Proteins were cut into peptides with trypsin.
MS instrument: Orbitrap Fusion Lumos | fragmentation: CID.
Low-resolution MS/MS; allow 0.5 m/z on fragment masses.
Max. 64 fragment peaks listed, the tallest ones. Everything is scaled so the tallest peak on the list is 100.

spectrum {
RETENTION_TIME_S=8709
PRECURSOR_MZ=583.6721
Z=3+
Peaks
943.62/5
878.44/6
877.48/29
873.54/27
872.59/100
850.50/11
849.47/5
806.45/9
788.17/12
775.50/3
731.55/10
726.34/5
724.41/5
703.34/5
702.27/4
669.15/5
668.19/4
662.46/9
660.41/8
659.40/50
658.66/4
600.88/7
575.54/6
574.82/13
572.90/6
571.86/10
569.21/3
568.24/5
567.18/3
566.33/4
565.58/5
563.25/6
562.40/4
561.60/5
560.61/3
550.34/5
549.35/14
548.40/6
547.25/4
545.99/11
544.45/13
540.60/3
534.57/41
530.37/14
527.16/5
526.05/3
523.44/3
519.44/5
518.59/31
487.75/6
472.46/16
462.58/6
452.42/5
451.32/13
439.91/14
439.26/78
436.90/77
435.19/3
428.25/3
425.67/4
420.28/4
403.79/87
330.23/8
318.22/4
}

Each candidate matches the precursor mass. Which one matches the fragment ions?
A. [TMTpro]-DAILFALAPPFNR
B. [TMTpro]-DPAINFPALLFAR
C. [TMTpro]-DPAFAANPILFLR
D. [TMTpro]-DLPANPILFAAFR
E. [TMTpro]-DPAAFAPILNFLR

Answer: E

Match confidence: 0.99
Ions assigned: 403.79 is b(5)²⁺; 420.28 is b(1); 436.90 is y(7)²⁺; 439.26 is b(6)²⁺; 472.46 is y(8)²⁺; 487.75 is b(7)²⁺; 544.45 is b(8)²⁺; 545.99 is y(9)²⁺; 549.35 is y(4); 550.34 is y(4) iso1; 600.88 is b(9)²⁺; 659.40 is b(4); 660.41 is b(4) iso1; 662.46 is y(5); 731.55 is b(11)²⁺; 775.50 is y(6); 788.17 is b(12)²⁺; 806.45 is b(5); 872.59 is y(7); 873.54 is y(7) iso1; 877.48 is b(6); 878.44 is b(6) iso1; 943.62 is y(8)